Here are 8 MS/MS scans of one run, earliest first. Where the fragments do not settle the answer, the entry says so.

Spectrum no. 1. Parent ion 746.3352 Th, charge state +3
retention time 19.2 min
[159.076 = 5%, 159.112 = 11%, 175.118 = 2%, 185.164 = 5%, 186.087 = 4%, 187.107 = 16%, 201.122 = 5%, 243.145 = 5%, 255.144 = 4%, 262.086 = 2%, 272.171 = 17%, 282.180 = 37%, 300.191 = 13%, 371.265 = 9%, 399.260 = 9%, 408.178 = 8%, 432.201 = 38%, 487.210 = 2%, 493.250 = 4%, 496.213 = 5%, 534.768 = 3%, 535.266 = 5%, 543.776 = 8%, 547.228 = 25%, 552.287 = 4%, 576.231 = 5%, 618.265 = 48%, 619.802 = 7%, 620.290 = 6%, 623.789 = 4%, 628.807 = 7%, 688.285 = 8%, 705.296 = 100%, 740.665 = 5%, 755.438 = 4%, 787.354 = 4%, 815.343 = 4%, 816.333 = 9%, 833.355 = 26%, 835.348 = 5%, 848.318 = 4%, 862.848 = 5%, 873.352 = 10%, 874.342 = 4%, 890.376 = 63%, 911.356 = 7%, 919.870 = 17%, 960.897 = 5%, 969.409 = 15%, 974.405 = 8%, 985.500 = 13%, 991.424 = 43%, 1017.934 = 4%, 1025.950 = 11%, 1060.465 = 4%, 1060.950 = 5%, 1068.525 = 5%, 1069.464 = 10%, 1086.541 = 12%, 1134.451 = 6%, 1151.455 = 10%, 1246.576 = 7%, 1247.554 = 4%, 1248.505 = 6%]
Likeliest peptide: VSLVNKNDDTCGTQSADCPRN
Reliability: about even
Alternatives: VSLVNKNDDTCTGQSADCPRN (less likely)
Two adjacent residues could be the other way round.
Neutral mass: 2235.984 Da
Annotated peaks under the best match:
| m/z | ion |
|---|---|
| 159.076 | GT internal |
| 159.112 | a(2) |
| 187.107 | b(2) |
| 201.122 | SL internal |
| 243.145 | NK internal |
| 262.086 | TCG internal |
| 282.180 | b(3)-H2O |
| 300.191 | b(3) |
| 371.265 | a(4) |
| 399.260 | b(4) |
| 487.210 | y(9)-H2O++ |
| 493.250 | b(9)++ |
| 496.213 | y(9)++ |
| 534.768 | b(10)-H2O++ |
| 535.266 | b(10)-NH3++ |
| 543.776 | b(10)++ |
| 576.231 | y(11)++ |
| 623.789 | b(12)++ |
| 740.665 | precursor-NH3+++ |
| 755.438 | b(7) |
| 862.848 | y(16)++ |
| 873.352 | y(8)-NH3 |
| 890.376 | y(8) |
| 911.356 | y(17)-NH3++ |
| 919.870 | y(17)++ |
| 960.897 | y(18)-NH3++ |
| 969.409 | y(18)++ |
| 974.405 | y(9)-NH3 |
| 985.500 | b(9) |
| 991.424 | y(9) |
| 1025.950 | y(19)++ |
| 1060.465 | y(20)-H2O++ |
| 1060.950 | y(20)-NH3++ |
| 1068.525 | b(10)-H2O |
| 1069.464 | y(20)++ |
| 1086.541 | b(10) |
| 1151.455 | y(11) |
| 1246.576 | b(12) |

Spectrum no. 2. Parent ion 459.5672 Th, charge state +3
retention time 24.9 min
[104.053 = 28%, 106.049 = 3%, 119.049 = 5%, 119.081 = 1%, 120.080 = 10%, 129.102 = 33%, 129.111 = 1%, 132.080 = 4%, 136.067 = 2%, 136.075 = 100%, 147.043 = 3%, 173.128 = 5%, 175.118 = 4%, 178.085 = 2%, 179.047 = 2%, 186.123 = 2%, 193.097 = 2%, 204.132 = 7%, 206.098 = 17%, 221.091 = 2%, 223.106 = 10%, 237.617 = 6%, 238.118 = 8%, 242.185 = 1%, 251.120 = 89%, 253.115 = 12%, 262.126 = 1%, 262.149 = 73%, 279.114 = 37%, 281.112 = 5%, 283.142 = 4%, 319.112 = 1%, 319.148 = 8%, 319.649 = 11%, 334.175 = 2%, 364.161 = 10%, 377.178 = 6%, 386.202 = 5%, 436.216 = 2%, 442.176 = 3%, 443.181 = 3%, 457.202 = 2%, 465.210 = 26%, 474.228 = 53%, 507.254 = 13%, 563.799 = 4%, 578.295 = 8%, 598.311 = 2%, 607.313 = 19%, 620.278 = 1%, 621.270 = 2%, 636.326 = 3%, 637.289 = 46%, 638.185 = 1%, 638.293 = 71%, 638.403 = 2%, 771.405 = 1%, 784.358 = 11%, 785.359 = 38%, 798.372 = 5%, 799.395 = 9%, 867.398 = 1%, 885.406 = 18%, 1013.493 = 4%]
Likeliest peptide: YSLKSGYITCGKG
Reliability: almost certain
Backbone bonds with an ion: 10 of 12 | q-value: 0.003 | Neutral mass: 1375.680 Da
Annotated peaks:
| m/z | ion |
|---|---|
| 136.075 | imm(Y) |
| 186.123 | y(2)-H2O |
| 204.132 | y(2) |
| 223.106 | a(2) |
| 334.175 | GYI internal |
| 364.161 | y(4) |
| 436.216 | KSGY internal |
| 465.210 | y(5) |
| 507.254 | y(10)++ |
| 563.799 | y(11)++ |
| 578.295 | y(6) |
| 598.311 | y(12)-H2O++ |
| 607.313 | y(12)++ |
| 636.326 | b(6) |
| 798.372 | y(8) |
| 799.395 | b(7) |
| 867.398 | y(9)-H2O |
| 885.406 | y(9) |
| 1013.493 | y(10) |

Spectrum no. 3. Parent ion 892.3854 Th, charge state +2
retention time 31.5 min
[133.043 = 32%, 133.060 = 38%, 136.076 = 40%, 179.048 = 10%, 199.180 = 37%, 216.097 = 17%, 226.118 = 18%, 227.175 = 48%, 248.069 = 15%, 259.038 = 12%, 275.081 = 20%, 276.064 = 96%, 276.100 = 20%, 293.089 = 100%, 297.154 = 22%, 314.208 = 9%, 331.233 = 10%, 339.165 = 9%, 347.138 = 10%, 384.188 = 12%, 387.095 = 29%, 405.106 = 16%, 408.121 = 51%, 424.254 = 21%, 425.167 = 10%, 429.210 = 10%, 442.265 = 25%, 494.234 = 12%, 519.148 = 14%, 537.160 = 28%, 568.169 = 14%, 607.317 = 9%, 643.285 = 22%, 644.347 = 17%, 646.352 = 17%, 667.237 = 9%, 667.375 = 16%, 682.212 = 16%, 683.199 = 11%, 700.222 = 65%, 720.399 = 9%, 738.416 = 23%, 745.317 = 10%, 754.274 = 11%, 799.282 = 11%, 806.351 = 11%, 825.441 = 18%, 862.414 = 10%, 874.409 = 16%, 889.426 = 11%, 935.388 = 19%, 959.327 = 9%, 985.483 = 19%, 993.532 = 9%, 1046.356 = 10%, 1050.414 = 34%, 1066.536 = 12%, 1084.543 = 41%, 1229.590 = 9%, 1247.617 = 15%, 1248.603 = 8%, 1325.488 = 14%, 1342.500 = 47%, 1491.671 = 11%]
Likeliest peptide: LLSQPQASCVYEDCNN
Reliability: highly likely
Backbone bonds with an ion: 7 of 15 | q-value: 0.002 | Neutral mass: 1782.756 Da
Annotated peaks:
| m/z | ion |
|---|---|
| 133.060 | y(1) |
| 136.076 | imm(Y) |
| 199.180 | a(2) |
| 227.175 | b(2) |
| 297.154 | PQA internal |
| 314.208 | b(3) |
| 384.188 | PQAS internal |
| 424.254 | b(4)-H2O |
| 442.265 | b(4) |
| 667.375 | b(6) |
| 720.399 | b(7)-H2O |
| 738.416 | b(7) |
| 825.441 | b(8) |
| 959.327 | y(8) |
| 1046.356 | y(9) |
| 1325.488 | y(12)-NH3 |
| 1342.500 | y(12) |

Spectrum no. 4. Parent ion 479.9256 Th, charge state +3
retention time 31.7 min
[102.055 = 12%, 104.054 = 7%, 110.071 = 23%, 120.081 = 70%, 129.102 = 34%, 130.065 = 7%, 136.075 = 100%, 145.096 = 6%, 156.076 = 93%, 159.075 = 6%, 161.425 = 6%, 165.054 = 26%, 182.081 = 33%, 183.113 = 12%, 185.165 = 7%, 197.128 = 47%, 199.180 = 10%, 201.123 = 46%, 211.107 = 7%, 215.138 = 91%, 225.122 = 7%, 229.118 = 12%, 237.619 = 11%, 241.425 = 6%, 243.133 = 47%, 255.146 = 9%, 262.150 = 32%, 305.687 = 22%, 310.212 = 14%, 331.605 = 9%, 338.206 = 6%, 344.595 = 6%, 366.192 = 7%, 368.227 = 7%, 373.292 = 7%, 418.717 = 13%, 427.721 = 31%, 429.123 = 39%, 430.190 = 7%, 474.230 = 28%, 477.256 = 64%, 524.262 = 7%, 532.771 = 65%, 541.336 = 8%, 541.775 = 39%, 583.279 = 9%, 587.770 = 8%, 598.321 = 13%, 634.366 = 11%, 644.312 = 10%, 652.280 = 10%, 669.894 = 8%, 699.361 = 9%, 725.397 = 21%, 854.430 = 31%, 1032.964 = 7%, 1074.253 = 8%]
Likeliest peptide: ELIEVEDNKIVH
Reliability: almost certain
Backbone bonds with an ion: 9 of 11 | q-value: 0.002 | Neutral mass: 1436.755 Da
Annotated peaks:
| m/z | ion |
|---|---|
| 102.055 | a(1) |
| 110.071 | imm(H) |
| 156.076 | y(1) |
| 201.123 | EV-CO internal |
| 211.107 | EV-H2O internal |
| 215.138 | a(2) |
| 225.122 | b(2)-H2O |
| 229.118 | EV internal |
| 243.133 | b(2) |
| 255.146 | y(2) |
| 305.687 | y(5)++ |
| 338.206 | b(3)-H2O |
| 368.227 | y(3) |
| 418.717 | y(7)-H2O++ |
| 427.721 | y(7)++ |
| 477.256 | y(8)++ |
| 532.771 | y(9)-H2O++ |
| 541.775 | y(9)++ |
| 598.321 | y(10)++ |
| 725.397 | y(6) |
| 854.430 | y(7) |

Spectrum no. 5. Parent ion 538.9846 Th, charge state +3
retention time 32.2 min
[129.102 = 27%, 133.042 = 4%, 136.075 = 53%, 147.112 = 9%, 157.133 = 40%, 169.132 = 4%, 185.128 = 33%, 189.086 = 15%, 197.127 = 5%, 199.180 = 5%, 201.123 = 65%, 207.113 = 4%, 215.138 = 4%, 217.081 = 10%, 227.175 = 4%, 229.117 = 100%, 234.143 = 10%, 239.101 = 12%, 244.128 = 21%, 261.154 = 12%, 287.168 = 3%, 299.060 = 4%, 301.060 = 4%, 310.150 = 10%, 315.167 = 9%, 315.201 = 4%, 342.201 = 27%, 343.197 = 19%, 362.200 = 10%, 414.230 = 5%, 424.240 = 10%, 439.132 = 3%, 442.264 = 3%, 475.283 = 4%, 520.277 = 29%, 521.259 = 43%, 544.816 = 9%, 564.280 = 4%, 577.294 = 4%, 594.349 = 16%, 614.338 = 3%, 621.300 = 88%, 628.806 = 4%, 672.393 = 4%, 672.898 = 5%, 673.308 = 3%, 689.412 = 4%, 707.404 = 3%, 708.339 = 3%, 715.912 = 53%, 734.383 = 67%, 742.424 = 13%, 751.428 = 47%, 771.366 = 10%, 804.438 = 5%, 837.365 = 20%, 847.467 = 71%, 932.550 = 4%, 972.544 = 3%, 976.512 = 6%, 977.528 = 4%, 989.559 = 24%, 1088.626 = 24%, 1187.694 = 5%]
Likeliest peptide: IASGVVVGKDTLLTNK
Reliability: almost certain
Backbone bonds with an ion: 13 of 15 | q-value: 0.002 | Neutral mass: 1613.932 Da
Annotated peaks:
| m/z | ion |
|---|---|
| 129.102 | y(1)-H2O |
| 147.112 | y(1) |
| 157.133 | a(2) |
| 185.128 | b(2) |
| 244.128 | y(2)-NH3 |
| 261.154 | y(2) |
| 315.167 | ASGV internal |
| 343.197 | SGVV internal |
| 362.200 | y(3) |
| 442.264 | LLTN internal |
| 475.283 | y(4) |
| 544.816 | y(10)++ |
| 594.349 | y(11)++ |
| 672.393 | y(13)++ |
| 672.898 | y(13)++ isotope |
| 689.412 | y(6) |
| 707.404 | y(14)-NH3++ |
| 715.912 | y(14)++ |
| 742.424 | y(15)-H2O++ |
| 751.428 | y(15)++ |
| 804.438 | y(7) |
| 932.550 | y(8) |
| 972.544 | y(9)-NH3 |
| 989.559 | y(9) |
| 1088.626 | y(10) |
| 1187.694 | y(11) |

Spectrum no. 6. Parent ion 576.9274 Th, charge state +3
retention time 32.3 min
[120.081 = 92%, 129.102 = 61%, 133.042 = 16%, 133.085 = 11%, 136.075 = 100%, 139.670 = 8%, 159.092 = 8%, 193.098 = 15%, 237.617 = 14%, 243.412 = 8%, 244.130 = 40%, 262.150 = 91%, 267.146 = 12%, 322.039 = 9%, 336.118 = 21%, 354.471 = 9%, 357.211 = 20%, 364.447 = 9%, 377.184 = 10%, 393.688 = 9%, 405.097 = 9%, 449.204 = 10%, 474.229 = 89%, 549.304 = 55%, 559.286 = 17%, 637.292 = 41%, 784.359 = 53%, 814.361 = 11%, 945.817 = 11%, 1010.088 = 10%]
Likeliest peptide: STYKNGYMFYPDSR
Reliability: highly likely
Backbone bonds with an ion: 5 of 13 | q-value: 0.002 | Neutral mass: 1727.760 Da
Annotated peaks:
| m/z | ion |
|---|---|
| 120.081 | imm(F) |
| 136.075 | imm(Y) |
| 237.617 | y(4)++ |
| 262.150 | y(2) |
| 449.204 | y(7)-H2O++ |
| 474.229 | y(4) |
| 637.292 | y(5) |
| 784.359 | y(6) |
| 814.361 | b(7) |

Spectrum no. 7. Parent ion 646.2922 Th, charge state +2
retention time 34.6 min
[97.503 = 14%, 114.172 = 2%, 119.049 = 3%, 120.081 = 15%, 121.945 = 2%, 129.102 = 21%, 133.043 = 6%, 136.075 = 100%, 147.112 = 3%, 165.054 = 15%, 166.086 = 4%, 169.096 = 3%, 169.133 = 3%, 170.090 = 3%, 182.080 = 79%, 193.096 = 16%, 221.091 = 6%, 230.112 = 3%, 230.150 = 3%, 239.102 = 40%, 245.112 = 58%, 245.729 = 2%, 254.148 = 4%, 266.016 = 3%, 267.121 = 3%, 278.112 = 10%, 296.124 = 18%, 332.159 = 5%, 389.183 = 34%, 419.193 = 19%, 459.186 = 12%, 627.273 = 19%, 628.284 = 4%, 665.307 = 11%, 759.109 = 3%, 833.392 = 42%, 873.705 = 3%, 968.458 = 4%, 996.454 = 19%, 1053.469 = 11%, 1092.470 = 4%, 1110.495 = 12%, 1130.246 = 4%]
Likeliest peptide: KTQFGCPAYGGY
Reliability: almost certain
Backbone bonds with an ion: 6 of 11 | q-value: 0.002 | Neutral mass: 1290.570 Da
Annotated peaks:
| m/z | ion |
|---|---|
| 120.081 | imm(F) |
| 136.075 | imm(Y) |
| 169.096 | PA internal |
| 182.080 | y(1) |
| 221.091 | y(2)-H2O |
| 230.112 | TQ internal |
| 230.150 | b(2) |
| 239.102 | y(2) |
| 278.112 | y(3)-H2O |
| 296.124 | y(3) |
| 332.159 | PAY internal |
| 389.183 | PAYG internal |
| 459.186 | y(4) |
| 627.273 | y(6) |
| 665.307 | b(6) |
| 833.392 | b(8) |
| 968.458 | a(9) |
| 996.454 | b(9) |
| 1053.469 | b(10) |
| 1110.495 | b(11) |

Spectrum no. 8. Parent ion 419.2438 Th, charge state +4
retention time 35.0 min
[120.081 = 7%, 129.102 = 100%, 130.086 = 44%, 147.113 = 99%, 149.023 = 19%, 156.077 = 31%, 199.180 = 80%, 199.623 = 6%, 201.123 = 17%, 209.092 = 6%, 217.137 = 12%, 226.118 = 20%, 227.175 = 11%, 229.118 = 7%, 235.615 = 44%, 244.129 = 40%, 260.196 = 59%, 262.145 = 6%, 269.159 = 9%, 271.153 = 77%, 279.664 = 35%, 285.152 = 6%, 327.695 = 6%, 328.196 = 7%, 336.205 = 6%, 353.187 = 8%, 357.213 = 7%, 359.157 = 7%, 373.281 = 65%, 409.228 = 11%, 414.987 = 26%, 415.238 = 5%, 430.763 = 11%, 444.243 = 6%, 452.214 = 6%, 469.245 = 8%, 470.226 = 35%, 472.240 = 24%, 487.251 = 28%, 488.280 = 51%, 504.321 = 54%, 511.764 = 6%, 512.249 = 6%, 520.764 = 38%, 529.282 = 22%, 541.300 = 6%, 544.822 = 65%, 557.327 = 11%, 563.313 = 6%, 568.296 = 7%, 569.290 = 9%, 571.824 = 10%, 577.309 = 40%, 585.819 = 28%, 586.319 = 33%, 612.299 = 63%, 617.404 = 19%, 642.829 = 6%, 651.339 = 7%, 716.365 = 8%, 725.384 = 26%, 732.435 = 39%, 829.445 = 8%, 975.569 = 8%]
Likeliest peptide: KKDDVLDKDIMLIK
Reliability: almost certain
Backbone bonds with an ion: 11 of 13 | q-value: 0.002 | Neutral mass: 1672.946 Da
Annotated peaks:
| m/z | ion |
|---|---|
| 129.102 | b(2)++ |
| 130.086 | y(1)-NH3 |
| 147.113 | y(1) |
| 199.180 | LI-CO internal |
| 201.123 | LD-CO internal |
| 227.175 | LI internal |
| 229.118 | LD internal |
| 235.615 | b(4)-NH3++ |
| 244.129 | b(4)++ |
| 260.196 | y(2) |
| 285.152 | b(5)-NH3++ |
| 353.187 | b(9)+++ |
| 357.213 | LDK internal |
| 359.157 | KDD internal |
| 373.281 | y(3) |
| 414.987 | precursor-NH3++++ |
| 415.238 | precursor-NH3++++ isotope |
| 430.763 | y(7)++ |
| 470.226 | b(4)-NH3 |
| 472.240 | LDKD internal |
| 487.251 | b(4) |
| 488.280 | y(8)++ |
| 504.321 | y(4) |
| 520.764 | b(9)-NH3++ |
| 529.282 | b(9)++ |
| 544.822 | y(9)++ |
| 569.290 | b(5)-NH3 |
| 577.309 | b(10)-NH3++ |
| 585.819 | b(10)++ |
| 586.319 | b(5) |
| 617.404 | y(5) |
| 642.829 | b(11)-NH3++ |
| 651.339 | b(11)++ |
| 732.435 | y(6) |

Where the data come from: Venom (10 µg) reduced, alkylated, digested with trypsin/Glu-C/chymotrypsin at high and low ratios (MELD), pooled; nanoLC (HSS T3 C18) on Q Exactive Plus, positive mode, Top12 DDA. Sample details: organism: Tityus metuendus; material: crude soluble venom; extract: multi-enzymatic limited digestion (trypsin, Glu-C, chymotrypsin); method: nanoLC-MS/MS, Q Exactive Plus, positive mode, DDA Top12. Fragmentation | HCD.